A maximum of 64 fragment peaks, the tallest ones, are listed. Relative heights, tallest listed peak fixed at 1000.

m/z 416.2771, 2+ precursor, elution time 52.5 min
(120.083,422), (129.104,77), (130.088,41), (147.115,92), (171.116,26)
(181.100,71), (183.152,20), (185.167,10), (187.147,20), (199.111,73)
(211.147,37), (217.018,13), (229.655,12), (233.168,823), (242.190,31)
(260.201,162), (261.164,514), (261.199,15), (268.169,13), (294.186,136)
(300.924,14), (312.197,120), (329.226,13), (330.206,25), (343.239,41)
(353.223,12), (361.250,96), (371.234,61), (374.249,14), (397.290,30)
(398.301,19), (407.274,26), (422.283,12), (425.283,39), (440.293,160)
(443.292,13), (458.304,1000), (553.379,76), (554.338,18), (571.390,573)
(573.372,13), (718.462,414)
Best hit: IFIPTLK - 99%
Monoisotopic mass: 830.5266 Da; Mass error: +15.7 ppm; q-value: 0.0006; Protein: Proline--tRNA ligase (proS, A0A2X0R1A9)
Fragment ions: 147.115 is y1 | 260.201 is y2 | 361.250 is y3 | 458.304 is y4 | 229.655 is y4 2+ | 571.390 is y5 | 718.462 is y6 | 261.164 is b2 | 374.249 is b3 | 129.104 is y1-H2O | 130.088 is y1-NH3 | 242.190 is y2-H2O | 343.239 is y3-H2O | 440.293 is y4-H2O | 553.379 is y5-H2O | 554.338 is b5-H2O | 233.168 is a2 | 407.274 is precursor-H2O 2+ | 171.116 is int PT-CO | 181.100 is int PT-H2O | 183.152 is int IP-CO | 199.111 is int PT | 211.147 is int IP | 294.186 is int IPT-H2O | 312.197 is int IPT | 425.283 is int IPTL | 120.083 is imm. F

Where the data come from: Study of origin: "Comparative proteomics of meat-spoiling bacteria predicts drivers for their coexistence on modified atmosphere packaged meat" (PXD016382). Experimental condition: material: bacterial cells; medium: meat simulation medium; time: exponential growth phase. The proteins underwent trypsin digestion. Fragmentation by HCD; spectra measured on Q Exactive HF-X.